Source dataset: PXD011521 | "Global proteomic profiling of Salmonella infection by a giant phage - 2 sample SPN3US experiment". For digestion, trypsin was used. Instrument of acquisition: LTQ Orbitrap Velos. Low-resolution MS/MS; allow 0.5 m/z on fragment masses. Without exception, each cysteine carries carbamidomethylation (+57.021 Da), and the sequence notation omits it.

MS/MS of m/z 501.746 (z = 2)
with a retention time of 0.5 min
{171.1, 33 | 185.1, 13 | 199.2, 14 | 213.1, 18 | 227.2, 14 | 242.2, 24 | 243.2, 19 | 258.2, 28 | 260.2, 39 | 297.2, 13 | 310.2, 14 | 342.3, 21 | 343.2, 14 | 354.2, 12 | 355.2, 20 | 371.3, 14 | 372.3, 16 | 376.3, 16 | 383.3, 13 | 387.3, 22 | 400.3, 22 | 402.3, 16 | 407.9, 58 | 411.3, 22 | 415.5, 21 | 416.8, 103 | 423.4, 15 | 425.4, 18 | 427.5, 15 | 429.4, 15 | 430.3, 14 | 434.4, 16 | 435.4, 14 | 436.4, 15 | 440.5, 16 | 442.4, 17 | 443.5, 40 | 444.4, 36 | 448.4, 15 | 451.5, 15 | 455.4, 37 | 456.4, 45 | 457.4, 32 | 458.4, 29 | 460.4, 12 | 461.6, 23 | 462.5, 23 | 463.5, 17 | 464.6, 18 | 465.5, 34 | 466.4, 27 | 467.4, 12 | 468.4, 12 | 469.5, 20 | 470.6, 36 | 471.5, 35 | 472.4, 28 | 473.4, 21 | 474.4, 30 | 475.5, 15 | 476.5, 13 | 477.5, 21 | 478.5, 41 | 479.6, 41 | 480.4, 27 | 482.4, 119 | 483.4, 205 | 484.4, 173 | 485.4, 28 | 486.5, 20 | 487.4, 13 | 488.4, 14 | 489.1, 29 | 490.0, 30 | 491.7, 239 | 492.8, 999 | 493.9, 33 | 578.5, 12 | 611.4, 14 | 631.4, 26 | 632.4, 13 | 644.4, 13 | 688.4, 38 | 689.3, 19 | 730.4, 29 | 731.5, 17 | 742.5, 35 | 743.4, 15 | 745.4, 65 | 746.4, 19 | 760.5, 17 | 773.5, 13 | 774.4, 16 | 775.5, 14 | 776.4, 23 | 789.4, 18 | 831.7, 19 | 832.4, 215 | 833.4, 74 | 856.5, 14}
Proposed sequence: GLSGGGYTYK
Confidence: high, 99%
Other possibilities: n/a
Modifications: none; Molecular formula: C45H67N11O15; Calculated mass: 1001.4818 Da; Explained intensity: 39%; Backbone bonds with an ion: 4 of 9; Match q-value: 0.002; Measured neutral mass: 1001.477 Da
Explained peaks:
- 631.4: y5
- 688.4: y6
- 745.4: y7
- 832.4: y8
- 416.8: y8(2+)
- 171.1: b2
- 258.2: b3
- 492.8: precursor-H2O(2+)
- 632.4: y5+i
- 689.3: y6+i
- 746.4: y7+i
- 833.4: y8+i